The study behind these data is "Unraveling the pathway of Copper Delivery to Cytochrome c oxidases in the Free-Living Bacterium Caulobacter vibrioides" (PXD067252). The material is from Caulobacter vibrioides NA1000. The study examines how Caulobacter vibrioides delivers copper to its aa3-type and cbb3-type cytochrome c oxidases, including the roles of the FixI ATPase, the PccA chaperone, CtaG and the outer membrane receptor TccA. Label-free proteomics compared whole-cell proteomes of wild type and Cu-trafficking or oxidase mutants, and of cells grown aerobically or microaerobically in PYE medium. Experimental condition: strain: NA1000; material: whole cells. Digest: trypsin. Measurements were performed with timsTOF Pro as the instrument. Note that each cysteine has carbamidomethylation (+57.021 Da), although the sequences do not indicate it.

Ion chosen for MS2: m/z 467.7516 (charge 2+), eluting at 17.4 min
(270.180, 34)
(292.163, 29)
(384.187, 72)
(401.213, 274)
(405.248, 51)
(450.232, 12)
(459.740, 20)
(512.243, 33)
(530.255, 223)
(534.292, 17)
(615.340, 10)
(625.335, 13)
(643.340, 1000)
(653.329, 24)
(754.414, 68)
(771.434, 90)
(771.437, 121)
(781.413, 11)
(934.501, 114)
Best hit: YKLEPER (very strong, 99%)
Modified residues: none | Elemental formula: C42H67N11O13 | Monoisotopic mass: 933.4920 Da | Error: -3.6 ppm | Matched intensity: 91% | Backbone bonds with an ion: 4 of 6 | From protein: Histidinol-phosphate aminotransferase 1 (hisC1, Q9A671) | Position in protein: 71-77 | Protein's organism: Caulobacter vibrioides | Observed mass: 933.489 Da
Labelled peaks:
(270.180, 34) (unknown)
(292.163, 29) (b2)
(384.187, 72) (y3-NH3)
(401.213, 274) (y3)
(405.248, 51) (b3)
(450.232, 12) (unknown)
(459.740, 20) (unknown)
(512.243, 33) (y4-H2O)
(530.255, 223) (y4)
(534.292, 17) (b4)
(615.340, 10) (unknown)
(625.335, 13) (y5-H2O)
(643.340, 1000) (y5)
(653.329, 24) (unknown)
(754.414, 68) (y6-NH3)
(771.434, 90) (unknown)
(771.437, 121) (y6)
(781.413, 11) (unknown)
(934.501, 114) (precursor)